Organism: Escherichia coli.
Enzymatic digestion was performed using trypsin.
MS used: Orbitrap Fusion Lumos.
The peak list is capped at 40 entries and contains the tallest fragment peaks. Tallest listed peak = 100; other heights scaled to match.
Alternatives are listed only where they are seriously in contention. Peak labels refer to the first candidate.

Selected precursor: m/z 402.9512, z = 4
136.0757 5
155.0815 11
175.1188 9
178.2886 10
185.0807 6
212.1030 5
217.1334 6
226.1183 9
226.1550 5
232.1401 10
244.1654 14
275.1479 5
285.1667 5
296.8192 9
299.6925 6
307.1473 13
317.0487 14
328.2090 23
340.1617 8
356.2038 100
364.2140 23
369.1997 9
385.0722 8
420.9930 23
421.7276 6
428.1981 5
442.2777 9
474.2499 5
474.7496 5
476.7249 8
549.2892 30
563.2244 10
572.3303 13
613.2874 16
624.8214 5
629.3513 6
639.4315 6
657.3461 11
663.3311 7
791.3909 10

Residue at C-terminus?
Arginine, R.

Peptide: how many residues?
Residues: 16.

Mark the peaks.
ion	m/z
y1 +R	175.12
y2 +G	232.14
y3 +H	369.20
y5 +PM(+15.99)	613.29
y5^2+	307.15
y8^2+ +GAN	428.20
y9^2+ +P	476.72
b3 +RAG	285.17
b4 +A	356.20
b7 +PFG	657.35
y5-CH4SO	549.29
y5-CH4SO^2+	275.15
y6-CH4SO	663.33
y8-CH4SO	791.39
a4	328.21
a7	629.35
GPG internal	212.10
GAP internal	226.12
PGAN internal	340.16

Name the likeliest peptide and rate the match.
RAGAPFGPGANPM(+15.99)HGR (confidence 99%)

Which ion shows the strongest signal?
m/z 356.2038 is b4: the first 4 residues (RAGA), charge 1+.

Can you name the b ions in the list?
b3, b4 and b7.

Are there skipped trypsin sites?
Missed cleavages: 1; C-terminal to R1.

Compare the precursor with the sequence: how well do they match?
The m/z should be 402.9508 in theory, so the error is +1.1 ppm.